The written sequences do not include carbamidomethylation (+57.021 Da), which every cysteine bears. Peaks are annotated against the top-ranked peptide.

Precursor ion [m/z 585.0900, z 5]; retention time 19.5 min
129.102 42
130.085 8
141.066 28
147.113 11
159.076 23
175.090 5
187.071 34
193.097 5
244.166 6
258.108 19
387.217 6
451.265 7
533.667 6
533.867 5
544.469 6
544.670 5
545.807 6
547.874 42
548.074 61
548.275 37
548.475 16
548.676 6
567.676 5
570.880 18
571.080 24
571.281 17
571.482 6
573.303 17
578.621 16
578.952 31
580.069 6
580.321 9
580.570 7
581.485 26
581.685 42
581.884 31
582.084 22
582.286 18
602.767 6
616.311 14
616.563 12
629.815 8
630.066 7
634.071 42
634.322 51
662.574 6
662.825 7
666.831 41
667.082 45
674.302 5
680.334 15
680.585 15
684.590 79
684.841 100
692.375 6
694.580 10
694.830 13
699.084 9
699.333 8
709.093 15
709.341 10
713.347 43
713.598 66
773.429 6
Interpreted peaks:
147.113	y1
773.429	y6
387.217	y6++
451.265	y7++
573.303	y14+++
616.311	y15+++
533.667	y22^5
547.874	y23^5
570.880	y24^5
187.071	b2
258.108	b3
602.767	b11++
674.302	b18+++
129.102	y1-H2O
130.085	y1-NH3
159.076	a2
581.485	p-H2O^5
581.685	p-NH3^5
533.867	y22^5 isotope
548.074	y23^5 isotope
548.275	y23^5 2nd isotope
548.475	y23^5 3rd isotope
571.080	y24^5 isotope
571.281	y24^5 2nd isotope
571.482	y24^5 3rd isotope
581.884	p-NH3^5 isotope
582.084	p-NH3^5 2nd isotope
582.286	p-NH3^5 3rd isotope
Proposed peptides:
1) ADAMAKDRSEEERTTEAEKNERVQK	90%
Chemical formula: C116H197N39O47S | Theoretical neutral mass: 2920.3945 Da | Precursor error: +6.5 ppm | Protein's organism: Homo sapiens | Observed mass: 2920.414 Da | Residues the ladder does not order: M4-E10, E12-E18, N20-Q24

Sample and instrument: organism=Homo sapiens. Digested with trypsin. Method used for fragmentation: HCD.